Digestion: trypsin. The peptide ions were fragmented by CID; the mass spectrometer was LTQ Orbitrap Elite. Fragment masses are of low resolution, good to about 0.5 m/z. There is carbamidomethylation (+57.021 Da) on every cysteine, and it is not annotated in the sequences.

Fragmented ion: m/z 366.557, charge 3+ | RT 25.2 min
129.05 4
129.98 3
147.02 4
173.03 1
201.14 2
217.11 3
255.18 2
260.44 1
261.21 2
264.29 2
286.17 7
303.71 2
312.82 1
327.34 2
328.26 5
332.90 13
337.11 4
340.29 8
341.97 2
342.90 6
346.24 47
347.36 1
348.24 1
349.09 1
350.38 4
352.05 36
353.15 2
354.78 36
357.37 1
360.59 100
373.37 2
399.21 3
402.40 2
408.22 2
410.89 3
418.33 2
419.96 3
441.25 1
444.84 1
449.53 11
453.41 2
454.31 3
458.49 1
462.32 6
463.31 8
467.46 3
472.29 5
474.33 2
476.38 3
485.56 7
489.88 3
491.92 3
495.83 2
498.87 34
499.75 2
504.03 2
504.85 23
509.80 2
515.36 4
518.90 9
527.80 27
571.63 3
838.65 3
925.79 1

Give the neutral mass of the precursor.
The neutral mass is 1096.649 Da, from (m/z − 1.00728) × 3.

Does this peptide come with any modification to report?
No, none to report.

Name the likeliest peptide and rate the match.
ISVGDVLGPLK
Est. probability: 95%
Other possibilities: none in contention

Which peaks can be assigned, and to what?
129.05 y1-H2O+, 147.02 y1+, 201.14 b2+, 286.17 b6++, 342.90 b7++, 360.59 parent-H2O+++, 410.89 b9-H2O++, 419.96 b9++, 449.53 y9++, 454.31 b5-H2O+, 467.46 b10-H2O++, 472.29 b5+, 476.38 b10++, 838.65 b9+

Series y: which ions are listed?
y1 and y9.

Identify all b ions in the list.
b2, b5, b6, b7, b9 and b10.

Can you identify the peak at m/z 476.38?
m/z 476.38 is labelled b10++, which refers to the first 10 residues (ISVGDVLGPL), charge 2+.

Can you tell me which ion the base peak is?
Peak at m/z 360.59, assigned parent-H2O+++: the whole peptide after loss of water.